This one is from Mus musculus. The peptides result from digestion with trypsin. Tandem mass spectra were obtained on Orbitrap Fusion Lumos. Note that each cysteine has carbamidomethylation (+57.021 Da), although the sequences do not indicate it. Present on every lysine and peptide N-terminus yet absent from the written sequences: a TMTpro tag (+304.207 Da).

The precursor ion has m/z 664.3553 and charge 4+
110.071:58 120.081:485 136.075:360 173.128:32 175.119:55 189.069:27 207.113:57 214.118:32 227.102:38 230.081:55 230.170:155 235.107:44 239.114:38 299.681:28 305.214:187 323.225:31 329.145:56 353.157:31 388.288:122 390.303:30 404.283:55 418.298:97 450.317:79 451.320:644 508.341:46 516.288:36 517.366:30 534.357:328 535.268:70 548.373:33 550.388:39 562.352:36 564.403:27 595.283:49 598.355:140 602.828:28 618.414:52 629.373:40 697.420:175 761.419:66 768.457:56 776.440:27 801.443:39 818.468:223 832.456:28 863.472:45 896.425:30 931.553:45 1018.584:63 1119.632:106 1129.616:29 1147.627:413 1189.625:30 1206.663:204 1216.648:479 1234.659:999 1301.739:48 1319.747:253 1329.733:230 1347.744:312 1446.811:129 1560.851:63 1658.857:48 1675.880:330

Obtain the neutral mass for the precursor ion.
With 1.00728 as the proton mass, (m/z − 1.00728) × 4 = 2653.392 Da.

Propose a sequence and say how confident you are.
RLEDLSESIVNDFAYM(+15.99)K
Conf.: 0.99

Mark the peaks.
120.08 is imm. F; 136.08 is imm. Y; 207.11 is internal-AY-28; 214.12 is internal-VN; 235.11 is internal-AY; 299.68 is y2(2+); 305.21 is whole tag; 329.15 is internal-VND; 451.32 is y1; 534.36 is y2-64; 598.36 is y2; 697.42 is y3-64; 761.42 is y3; 768.46 is y4-64; 801.44 is b4-17; 818.47 is b4; 832.46 is y4; 931.55 is b5; 1018.58 is b6; 1119.63 is a7; 1129.62 is b7-18; 1147.63 is b7; 1206.66 is a8; 1216.65 is b8-18; 1234.66 is b8; 1319.75 is a9; 1329.73 is b9-18; 1347.74 is b9; 1446.81 is b10; 1560.85 is b11; 1658.86 is b12-17; 1675.88 is b12

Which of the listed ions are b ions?
b4, b5, b6, b7, b8, b9, b10, b11 and b12.

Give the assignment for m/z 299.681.
m/z 299.681 is identified as y2(2+), representing the last 2 residues (MK), charge 2+.